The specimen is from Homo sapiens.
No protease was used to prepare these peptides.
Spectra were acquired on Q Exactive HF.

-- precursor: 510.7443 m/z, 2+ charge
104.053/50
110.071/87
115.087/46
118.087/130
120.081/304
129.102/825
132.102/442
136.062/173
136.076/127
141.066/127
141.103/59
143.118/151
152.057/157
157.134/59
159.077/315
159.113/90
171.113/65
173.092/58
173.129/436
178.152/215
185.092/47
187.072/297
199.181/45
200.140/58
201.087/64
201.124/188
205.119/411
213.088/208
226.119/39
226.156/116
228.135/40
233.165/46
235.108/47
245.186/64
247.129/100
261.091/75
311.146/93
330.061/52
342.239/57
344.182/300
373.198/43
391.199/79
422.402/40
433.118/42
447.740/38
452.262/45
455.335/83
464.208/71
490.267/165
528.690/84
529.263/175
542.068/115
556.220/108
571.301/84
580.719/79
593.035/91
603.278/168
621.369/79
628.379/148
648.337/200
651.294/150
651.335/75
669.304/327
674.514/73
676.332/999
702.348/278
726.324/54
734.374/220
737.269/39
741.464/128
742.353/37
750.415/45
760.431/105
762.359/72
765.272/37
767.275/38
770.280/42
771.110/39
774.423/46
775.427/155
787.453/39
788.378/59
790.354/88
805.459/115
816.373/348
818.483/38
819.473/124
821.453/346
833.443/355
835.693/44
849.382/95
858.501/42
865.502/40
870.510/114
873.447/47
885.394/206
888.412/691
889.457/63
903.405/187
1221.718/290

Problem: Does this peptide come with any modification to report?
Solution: The answer is no.

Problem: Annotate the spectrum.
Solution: y1 118.087, y2 205.119, b2 261.091, b5 556.220, b6 669.304, b7 816.373, b8 903.405, b6-H2O 651.294, b8-H2O 885.394, a7 788.378, imm M 104.053, imm H 110.071, imm F 120.081

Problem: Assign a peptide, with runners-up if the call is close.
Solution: MEHGTLFSV
Certainty: secure, 99%
Probable second peptide in the scan: GEVKDFPDL [z=2] - y1 132.102, b2 187.072, y2 247.129, y3 344.182, b5 529.263, b6 676.332, y6 734.374, y7 833.443, b8 888.412